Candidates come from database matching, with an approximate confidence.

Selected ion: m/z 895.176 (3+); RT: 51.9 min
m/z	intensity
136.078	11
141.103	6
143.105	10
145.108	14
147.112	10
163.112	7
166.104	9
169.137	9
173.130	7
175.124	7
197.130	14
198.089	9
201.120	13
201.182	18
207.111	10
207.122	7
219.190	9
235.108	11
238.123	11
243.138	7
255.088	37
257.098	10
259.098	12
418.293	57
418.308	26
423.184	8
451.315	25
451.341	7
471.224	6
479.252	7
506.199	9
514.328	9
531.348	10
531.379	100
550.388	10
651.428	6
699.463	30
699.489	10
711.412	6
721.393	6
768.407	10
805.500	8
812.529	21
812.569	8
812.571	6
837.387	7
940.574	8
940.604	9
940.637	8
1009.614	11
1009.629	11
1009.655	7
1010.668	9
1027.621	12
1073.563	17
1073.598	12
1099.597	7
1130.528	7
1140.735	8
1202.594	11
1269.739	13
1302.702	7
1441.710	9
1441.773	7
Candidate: (itraq8)-LIPAIQSIEIVEGN(-nh3)GGPGTVK(itraq8), leaning
Measured neutral mass: 2682.506 Da
What each peak is:
136.078	11	unassigned
141.103	6	unassigned
143.105	10	unassigned
145.108	14	unassigned
147.112	10	unassigned
163.112	7	unassigned
166.104	9	unassigned
169.137	9	unassigned
173.130	7	unassigned
175.124	7	unassigned
197.130	14	unassigned
198.089	9	unassigned
201.120	13	unassigned
201.182	18	unassigned
207.111	10	unassigned
207.122	7	unassigned
219.190	9	unassigned
235.108	11	unassigned
238.123	11	unassigned
243.138	7	unassigned
255.088	37	unassigned
257.098	10	unassigned
259.098	12	unassigned
418.293	57	b1
418.308	26	unassigned
423.184	8	unassigned
451.315	25	y1
451.341	7	unassigned
471.224	6	unassigned
479.252	7	unassigned
506.199	9	unassigned
514.328	9	unassigned
531.348	10	unassigned
531.379	100	b2
550.388	10	y2
651.428	6	y3
699.463	30	b4
699.489	10	unassigned
711.412	6	unassigned
721.393	6	unassigned
768.407	10	unassigned
805.500	8	y5
812.529	21	unassigned
812.569	8	unassigned
812.571	6	unassigned
837.387	7	unassigned
940.574	8	unassigned
940.604	9	b6
940.637	8	unassigned
1009.614	11	unassigned
1009.629	11	b7-H2O
1009.655	7	unassigned
1010.668	9	unassigned
1027.621	12	b7
1073.563	17	unassigned
1073.598	12	y9
1099.597	7	unassigned
1130.528	7	unassigned
1140.735	8	b8
1202.594	11	unassigned
1269.739	13	b9
1302.702	7	unassigned
1441.710	9	unassigned
1441.773	7	unassigned

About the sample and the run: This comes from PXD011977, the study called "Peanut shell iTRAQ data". Derived from Arachis hypogaea. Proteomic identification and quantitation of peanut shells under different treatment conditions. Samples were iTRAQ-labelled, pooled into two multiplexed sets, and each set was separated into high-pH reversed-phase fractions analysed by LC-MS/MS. Recorded for this sample: run type: fraction series; material: shell; extract: high-pH reversed-phase peptide fraction; itraq channels: mixed treatment conditions. Enzyme used for proteolysis: trypsin. Spectra from TripleTOF 5600.